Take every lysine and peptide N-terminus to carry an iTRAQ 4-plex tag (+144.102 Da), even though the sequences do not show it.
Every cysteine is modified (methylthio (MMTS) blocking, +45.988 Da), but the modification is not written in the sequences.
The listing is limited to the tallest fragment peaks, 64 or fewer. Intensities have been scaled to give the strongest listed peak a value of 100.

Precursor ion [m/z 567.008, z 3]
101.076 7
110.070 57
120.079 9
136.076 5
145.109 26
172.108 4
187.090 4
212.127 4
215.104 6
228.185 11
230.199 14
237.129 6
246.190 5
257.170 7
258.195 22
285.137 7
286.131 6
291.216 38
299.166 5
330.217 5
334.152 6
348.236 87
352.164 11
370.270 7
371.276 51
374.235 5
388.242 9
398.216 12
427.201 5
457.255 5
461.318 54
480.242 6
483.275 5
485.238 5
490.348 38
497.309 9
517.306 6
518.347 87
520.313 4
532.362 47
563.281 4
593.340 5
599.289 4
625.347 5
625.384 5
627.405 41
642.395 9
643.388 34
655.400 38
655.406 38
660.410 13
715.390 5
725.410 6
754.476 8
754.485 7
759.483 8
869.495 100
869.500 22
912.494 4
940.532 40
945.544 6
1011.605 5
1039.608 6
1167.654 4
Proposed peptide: ILFHVDAVQALGK, probability 0.99
Calculated monoisotopic mass: 1698.0072 Da
Matched intensity: 67%
Bond coverage: 12 of 12
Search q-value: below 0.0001
From protein: Cysteine desulfurase IscS (iscS, A0A2W1KIH7)
Residues: 191-203
Neutral mass: 1698.002 Da
Order taken from the database: none
What each peak is: imm H 110.070, imm F 120.079, tag ion 145.109, internal VD 215.104, a1 230.199, b1 258.195, internal FH 285.137, y1 291.216, y2 348.236, internal HVD 352.164, b2 371.276, internal LFH 398.216, y3 461.318, a3 490.348, b3 518.347, b8²⁺ 520.313, y4 532.362, y5-NH3 643.388, b4 655.406, y5 660.410, b5 754.476, y6 759.483, b6 869.500, b7 940.532, y8 945.544, a8 1011.605, b8 1039.608, b9 1167.654

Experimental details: The material is from Acidithiobacillus ferrooxidans ATCC 53993. Conditions of this sample: strain: ATCC 53993; material: cells; itraq mix: control (114), adapted to 100 mM CdSO4 (115), 60 min shock in 75 mM CdSO4 (116). Digestion protease: trypsin. Spectra were acquired on TripleTOF 5600.